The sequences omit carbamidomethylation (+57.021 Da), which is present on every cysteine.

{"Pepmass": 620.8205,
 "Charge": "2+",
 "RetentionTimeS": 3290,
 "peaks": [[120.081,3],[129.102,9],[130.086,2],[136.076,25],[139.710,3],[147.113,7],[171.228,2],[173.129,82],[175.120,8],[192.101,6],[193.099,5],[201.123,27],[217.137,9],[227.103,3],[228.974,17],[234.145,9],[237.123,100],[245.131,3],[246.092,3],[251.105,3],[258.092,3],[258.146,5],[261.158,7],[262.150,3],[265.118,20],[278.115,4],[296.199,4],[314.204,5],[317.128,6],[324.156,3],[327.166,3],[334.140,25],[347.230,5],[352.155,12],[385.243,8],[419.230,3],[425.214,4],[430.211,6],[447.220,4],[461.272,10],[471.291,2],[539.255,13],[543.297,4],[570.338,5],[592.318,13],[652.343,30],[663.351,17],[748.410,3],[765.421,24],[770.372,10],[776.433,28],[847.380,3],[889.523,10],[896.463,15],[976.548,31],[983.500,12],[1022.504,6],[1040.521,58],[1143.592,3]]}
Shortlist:
#1 SLGSMILNYSR - 99%
Monoisotopic mass: 1239.6282 Da
Share of listed intensity explained: 45%
Backbone bonds with an ion: 9 of 10
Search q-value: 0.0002
Peak labels: 136.076: imm(Y); 173.129: a2; 175.120: y1; 201.123: b2; 217.137: internal MI-CO; 245.131: internal MI; 251.105: internal YS; 258.146: b3; 262.150: y2; 278.115: internal NY; 327.166: b4-H2O; 425.214: y3; 539.255: y4; 652.343: y5; 748.410: y6-NH3; 765.421: y6; 896.463: y7; 983.500: y8; 1022.504: y9-H2O; 1040.521: y9

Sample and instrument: Sample details: organism: Metallosphaera javensis; material: whole cells; treatment: none (host monoculture). Proteolytic enzyme: trypsin. Note that the data were acquired on Orbitrap Exploris 480 with HCD fragmentation.